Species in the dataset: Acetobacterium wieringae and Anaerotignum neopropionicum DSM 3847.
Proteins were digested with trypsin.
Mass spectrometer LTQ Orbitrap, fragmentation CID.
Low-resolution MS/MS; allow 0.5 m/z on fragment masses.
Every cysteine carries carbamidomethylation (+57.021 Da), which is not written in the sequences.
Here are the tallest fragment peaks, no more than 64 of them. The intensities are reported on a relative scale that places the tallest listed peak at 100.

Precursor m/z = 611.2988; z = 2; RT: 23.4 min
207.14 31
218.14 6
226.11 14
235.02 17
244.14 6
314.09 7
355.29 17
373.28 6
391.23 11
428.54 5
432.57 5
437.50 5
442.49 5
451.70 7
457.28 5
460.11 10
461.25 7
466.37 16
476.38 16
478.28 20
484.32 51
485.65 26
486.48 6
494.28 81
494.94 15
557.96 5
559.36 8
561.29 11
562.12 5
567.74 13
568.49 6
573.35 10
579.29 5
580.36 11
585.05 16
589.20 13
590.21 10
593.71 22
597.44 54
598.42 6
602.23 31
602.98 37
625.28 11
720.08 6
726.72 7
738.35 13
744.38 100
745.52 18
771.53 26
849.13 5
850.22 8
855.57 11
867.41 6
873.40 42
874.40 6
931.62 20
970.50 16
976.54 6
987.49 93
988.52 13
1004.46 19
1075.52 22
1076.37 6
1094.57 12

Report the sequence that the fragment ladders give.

For the precursor at m/z 611.2988 in charge state 2+, the neutral mass is 1220.583 Da.

Stepping through the y ions from the C-terminus, beginning from water plus a proton (19.018):
y2 218.14: +199.12 = a gap that fits A + K/Q (order open)
y3 355.29: +137.15 = H
y4 484.32: +129.03 = E
y5 597.44: +113.12 = L/I
y6 744.38: +146.94 = F
y7 873.40: +129.02 = E
y8 987.49: +114.09 = N
Between the last y ion and the whole peptide (MH+): 234.10 = a gap that fits A + Y, or F + S, or H + P, or M(+15.99) + S (order open)

b ions, from the N-terminus, starting at a proton (1.007):
b2 235.02: +234.01 = a gap that fits A + Y, or F + S, or H + P, or M(+15.99) + S (order open)
b4 478.28: +243.26 = a gap that fits D + K/Q, or E + N, or G + W, or R + S (order open)
b5 625.28: +147.00 = F
b6 738.35: +113.07 = L/I
b7 867.41: +129.06 = E
b8 1004.46: +137.05 = H
b9 1075.52: +71.06 = A
Difference between MH+ less water and the last b ion: 128.06 = K/Q

Together the steps give [234.01]NEFLEHA(K/Q), with each open stretch written as its mass. L stands for leucine or isoleucine, which have the same mass.

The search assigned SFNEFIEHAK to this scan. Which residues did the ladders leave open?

SF accounts for the 234.01 gap (calc. 234.100).
Total: 1220.583 Da calculated, 1220.583 Da from the precursor.

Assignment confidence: very strong, 99%
Ions assigned:
207.14 a2
218.14 y2
235.02 b2
355.29 y3
437.50 y7++
460.11 b4-H2O
478.28 b4
484.32 y4
494.28 y8++
567.74 y9++
579.29 y5-H2O
580.36 y5-NH3
597.44 y5
598.42 y5 isotope
602.23 precursor-H2O++
625.28 b5
738.35 b6
744.38 y6
745.52 y6 isotope
867.41 b7
873.40 y7
874.40 y7 isotope
970.50 y8-NH3
976.54 a8
987.49 y8
988.52 y8 isotope
1004.46 b8
1075.52 b9
1076.37 b9 isotope